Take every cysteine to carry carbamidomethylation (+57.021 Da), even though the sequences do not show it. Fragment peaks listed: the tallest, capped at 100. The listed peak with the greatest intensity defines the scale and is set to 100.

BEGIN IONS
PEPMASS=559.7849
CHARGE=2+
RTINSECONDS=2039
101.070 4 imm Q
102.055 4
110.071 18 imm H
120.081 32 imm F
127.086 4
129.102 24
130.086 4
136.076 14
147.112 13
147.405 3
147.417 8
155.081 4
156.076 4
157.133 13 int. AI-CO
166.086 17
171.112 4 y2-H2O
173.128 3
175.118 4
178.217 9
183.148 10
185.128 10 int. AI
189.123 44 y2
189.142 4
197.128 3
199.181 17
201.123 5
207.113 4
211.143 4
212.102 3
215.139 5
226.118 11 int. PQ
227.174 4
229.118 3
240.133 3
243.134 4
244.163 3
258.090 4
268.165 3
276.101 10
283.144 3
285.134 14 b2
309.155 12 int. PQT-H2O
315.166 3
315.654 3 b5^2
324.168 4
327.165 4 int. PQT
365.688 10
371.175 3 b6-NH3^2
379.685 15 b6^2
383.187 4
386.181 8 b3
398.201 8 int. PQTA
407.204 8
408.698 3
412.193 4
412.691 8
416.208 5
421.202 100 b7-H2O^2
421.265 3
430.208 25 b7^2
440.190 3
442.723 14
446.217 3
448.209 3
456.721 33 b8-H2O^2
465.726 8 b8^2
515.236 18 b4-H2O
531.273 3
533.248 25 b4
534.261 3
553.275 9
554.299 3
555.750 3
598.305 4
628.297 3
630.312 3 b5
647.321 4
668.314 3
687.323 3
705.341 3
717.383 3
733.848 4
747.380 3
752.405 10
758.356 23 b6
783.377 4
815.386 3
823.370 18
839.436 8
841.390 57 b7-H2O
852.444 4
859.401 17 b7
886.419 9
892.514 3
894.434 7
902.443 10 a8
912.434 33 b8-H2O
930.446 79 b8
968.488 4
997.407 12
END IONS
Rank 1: FHTFPQTAIG (99%)
Modified residues: none | Share of listed intensity explained: 61% | Bond coverage: 7 of 9 | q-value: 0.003 | Stretches of unproven order: F1-H2, I9-G10

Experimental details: Fragment spectra were generated by HCD and measured on Orbitrap Fusion ETD. These are synthetic peptides, not a digest.